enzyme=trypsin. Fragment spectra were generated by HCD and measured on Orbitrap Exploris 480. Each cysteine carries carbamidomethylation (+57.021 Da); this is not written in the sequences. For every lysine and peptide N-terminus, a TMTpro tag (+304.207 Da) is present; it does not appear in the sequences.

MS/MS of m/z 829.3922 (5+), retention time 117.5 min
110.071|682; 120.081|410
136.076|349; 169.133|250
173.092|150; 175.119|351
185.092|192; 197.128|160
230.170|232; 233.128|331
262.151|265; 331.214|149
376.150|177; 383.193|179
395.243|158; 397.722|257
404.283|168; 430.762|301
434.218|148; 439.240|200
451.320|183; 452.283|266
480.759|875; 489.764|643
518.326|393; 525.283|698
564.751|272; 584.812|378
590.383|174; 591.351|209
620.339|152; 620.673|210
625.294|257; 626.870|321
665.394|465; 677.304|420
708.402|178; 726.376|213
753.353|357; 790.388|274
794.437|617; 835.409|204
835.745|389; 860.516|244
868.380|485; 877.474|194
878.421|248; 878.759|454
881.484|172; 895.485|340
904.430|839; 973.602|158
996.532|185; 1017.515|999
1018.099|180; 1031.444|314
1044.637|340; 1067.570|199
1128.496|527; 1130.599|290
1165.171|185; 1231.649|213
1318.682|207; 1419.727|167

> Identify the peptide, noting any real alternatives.
1. ITAAQALAHAYFAQYHDPDDEPVADPYDQSFESR, very high, 99%

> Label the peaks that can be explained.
{"imm H": 110.071, "imm F": 120.081, "imm Y": 136.076, "y1": 175.119, "y2": 262.151, "int(DPY)": 376.150, "int(PVAD)": 383.193, "y9 2+": 564.751, "b3": 590.383, "b9 2+": 591.351, "y5": 625.294, "b10 2+": 626.870, "b11 2+": 708.402, "b17 3+": 726.376, "y6": 753.353, "b20 3+": 835.409, "b20 3+ iso1": 835.745, "b6": 860.516, "y7": 868.380, "b21 3+": 878.421, "b21 3+ iso1": 878.759, "b14 2+": 881.484, "b7": 973.602, "y8": 1031.444, "b8": 1044.637, "y9": 1128.496}
Probably co-isolated: VNFETTATSTILNINECVR (3+), giving y3 434.218, b2 518.326, b3 665.394, y5 677.304, y6 790.388, b4 794.437, b5 895.485, y7 904.430, b6 996.532, y8 1017.515, b7 1067.570, y9 1130.599, y10 1231.649, y11 1318.682, y12 1419.727